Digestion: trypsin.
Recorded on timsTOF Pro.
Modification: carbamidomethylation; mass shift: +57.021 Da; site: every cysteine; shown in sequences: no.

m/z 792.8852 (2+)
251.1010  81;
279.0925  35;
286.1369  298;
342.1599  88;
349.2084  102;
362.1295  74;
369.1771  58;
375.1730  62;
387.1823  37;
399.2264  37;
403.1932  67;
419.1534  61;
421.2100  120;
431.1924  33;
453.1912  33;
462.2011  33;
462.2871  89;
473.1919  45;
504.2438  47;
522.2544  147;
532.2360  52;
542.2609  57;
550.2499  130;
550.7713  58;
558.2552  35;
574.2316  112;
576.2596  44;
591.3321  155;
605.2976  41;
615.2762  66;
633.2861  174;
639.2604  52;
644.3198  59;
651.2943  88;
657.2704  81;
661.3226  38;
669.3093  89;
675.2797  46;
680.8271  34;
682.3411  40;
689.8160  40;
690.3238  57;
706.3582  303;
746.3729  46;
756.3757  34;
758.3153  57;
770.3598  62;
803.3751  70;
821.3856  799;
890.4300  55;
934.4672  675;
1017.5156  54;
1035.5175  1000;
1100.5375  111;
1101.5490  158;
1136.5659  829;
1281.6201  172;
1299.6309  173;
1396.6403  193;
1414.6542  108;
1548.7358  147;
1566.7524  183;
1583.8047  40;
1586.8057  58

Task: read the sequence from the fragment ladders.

The precursor m/z of 792.8852 at charge 2+ translates to a neutral mass of 1583.756 Da.

y series, read from the C-terminus, starting from water plus a proton (19.018):
y 349.2084: +330.1906 = an open gap
y 462.2871: +113.0787 = L/I
y 591.3321: +129.0450 = E
y 706.3582: +115.0261 = D
y 821.3856: +115.0274 = D
y 934.4672: +113.0816 = L/I
y 1035.5175: +101.0503 = T
y 1136.5659: +101.0484 = T
y 1299.6309: +163.0650 = Y
y 1414.6542: +115.0233 = D
What remains between the final y ion and the whole peptide (MH+)? 170.11 = possibly A + V, or G + L/I (order not shown)

b series read N-terminus first; origin at a proton (1.007):
b 286.1369: +285.1296 = possibly E + R, or V + W (order not shown)
b 550.2499: +264.1130 = possibly T + Y (order not shown)
b 651.2943: +101.0444 = T

These steps get as far as [170.11 Da]DYTTLDDEL[330.1906 Da], leaving the gaps open. Mass does not tell L from I, so L stands for either.

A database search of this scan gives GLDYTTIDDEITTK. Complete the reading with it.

170.11: GL, 170.106 by calculation
330.1906: TTK, 330.190 by calculation
Total: 1583.757 Da calculated, 1583.756 Da from the precursor.

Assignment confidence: 99%
Peak identities: 286.1369 is b3 | 349.2084 is y3 | 431.1924 is b4-H2O | 462.2871 is y4 | 522.2544 is a5 | 532.2360 is b5-H2O | 550.2499 is b5 | 591.3321 is y5 | 633.2861 is b6-H2O | 651.2943 is b6 | 706.3582 is y6 | 746.3729 is b7-H2O | 803.3751 is y7-H2O | 821.3856 is y7 | 934.4672 is y8 | 1017.5156 is y9-H2O | 1035.5175 is y9 | 1136.5659 is y10 | 1281.6201 is y11-H2O | 1299.6309 is y11 | 1396.6403 is y12-H2O | 1414.6542 is y12